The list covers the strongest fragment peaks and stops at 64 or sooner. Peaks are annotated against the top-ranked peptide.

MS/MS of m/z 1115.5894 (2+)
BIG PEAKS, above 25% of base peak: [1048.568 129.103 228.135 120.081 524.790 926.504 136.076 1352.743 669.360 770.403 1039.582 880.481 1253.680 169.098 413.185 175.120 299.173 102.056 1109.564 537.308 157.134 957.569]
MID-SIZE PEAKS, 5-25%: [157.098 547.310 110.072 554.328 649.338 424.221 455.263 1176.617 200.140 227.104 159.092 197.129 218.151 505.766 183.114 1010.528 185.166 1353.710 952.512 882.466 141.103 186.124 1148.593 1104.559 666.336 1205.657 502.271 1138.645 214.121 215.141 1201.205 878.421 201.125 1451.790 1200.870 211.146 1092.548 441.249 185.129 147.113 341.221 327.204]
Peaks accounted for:
| m/z | ion |
|---|---|
| 147.113 | y1+ +K |
| 669.360 | y7+ |
| 770.403 | y8+ +T |
| 926.504 | y10+ +GV |
| 1039.582 | y11+ +L |
| 1138.645 | y12+ +V |
| 1253.680 | y13+ +D |
| 1352.743 | y14+ +V |
| 1451.790 | y15+ +V |
| 878.421 | b8+ |
| 129.103 | y1-H2O+ |
| 120.081 | imm F |
Peptide candidates:
1. TMDVNAFVVDVLGVTPAADAPK (90%)
PTMs: none
Matched intensity: 26%
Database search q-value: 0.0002
From protein: Glycolate oxidase iron-sulfur subunit (DVU_3028, Q726S8)
Residues: 287-308
Taxon: Nitratidesulfovibrio vulgaris
Residues whose order the peaks leave open: T1-F7, G13-V14, P16-P21

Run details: The study covers Nitratidesulfovibrio vulgaris str. Hildenborough and Methanococcus maripaludis S2. Experimental condition: material: whole cells; medium: CCMA medium, anaerobic, 37 °C; time: stationary phase. Enzyme used for proteolysis: trypsin. Acquisition: HCD on Orbitrap Exploris 480.